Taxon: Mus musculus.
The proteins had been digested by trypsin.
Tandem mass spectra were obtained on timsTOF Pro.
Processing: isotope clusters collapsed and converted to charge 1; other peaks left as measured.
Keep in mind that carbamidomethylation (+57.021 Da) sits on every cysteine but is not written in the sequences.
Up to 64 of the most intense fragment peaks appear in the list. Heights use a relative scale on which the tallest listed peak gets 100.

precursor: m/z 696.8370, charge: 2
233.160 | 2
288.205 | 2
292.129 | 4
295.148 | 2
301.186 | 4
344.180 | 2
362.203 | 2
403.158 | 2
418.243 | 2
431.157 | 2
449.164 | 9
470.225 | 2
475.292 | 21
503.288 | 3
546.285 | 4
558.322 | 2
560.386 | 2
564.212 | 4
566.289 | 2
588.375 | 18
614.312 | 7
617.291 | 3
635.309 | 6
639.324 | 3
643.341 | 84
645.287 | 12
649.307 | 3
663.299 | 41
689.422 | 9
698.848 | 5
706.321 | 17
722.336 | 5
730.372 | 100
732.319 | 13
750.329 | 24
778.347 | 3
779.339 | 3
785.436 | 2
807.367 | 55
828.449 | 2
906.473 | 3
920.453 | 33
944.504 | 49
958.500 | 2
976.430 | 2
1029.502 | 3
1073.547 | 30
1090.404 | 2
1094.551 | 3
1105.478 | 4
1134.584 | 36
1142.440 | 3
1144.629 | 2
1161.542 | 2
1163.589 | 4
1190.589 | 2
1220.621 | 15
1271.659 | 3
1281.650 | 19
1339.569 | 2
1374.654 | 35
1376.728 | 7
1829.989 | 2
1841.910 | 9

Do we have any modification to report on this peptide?
Yes, list hydroxyisobutyrylation on K5.

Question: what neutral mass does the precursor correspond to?
The m/z less the proton mass (1.00728), all multiplied by 2, is 1391.659 Da.

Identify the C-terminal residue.
Arginine, i.e. R.

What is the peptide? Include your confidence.
DGFEK[+86.0368]SPEELR (90%)

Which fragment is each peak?
- 288.205: y2 +LR
- 546.285: y4 +EE
- 643.341: y5 +P
- 730.372: y6 +S
- 944.504: y7 +K[+86.0368]
- 1073.547: y8 +E
- 1220.621: y9 +F
- 639.324: y10 2+ +G
- 449.164: b4
- 663.299: b5 +K[+86.0368]
- 750.329: b6 +S
- 976.430: b8 +PE
- 1105.478: b9 +E
- 431.157: b4-H2O
- 645.287: b5-H2O
- 732.319: b6-H2O
- 292.129: a3
- 722.336: a6
- 344.180: internal EK[+86.0368]

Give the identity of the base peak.
m/z 730.372 is due to y6, that is, the last 6 residues (SPEELR), charge 1+.

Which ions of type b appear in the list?
b4, b5, b6, b8 and b9.

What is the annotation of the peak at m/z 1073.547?
The ion y8 gives the peak at m/z 1073.547; it corresponds to the last 8 residues (EKSPEELR), charge 1+.

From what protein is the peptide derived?
Thiosulfate sulfurtransferase (Tst, P52196), residues 220 to 230.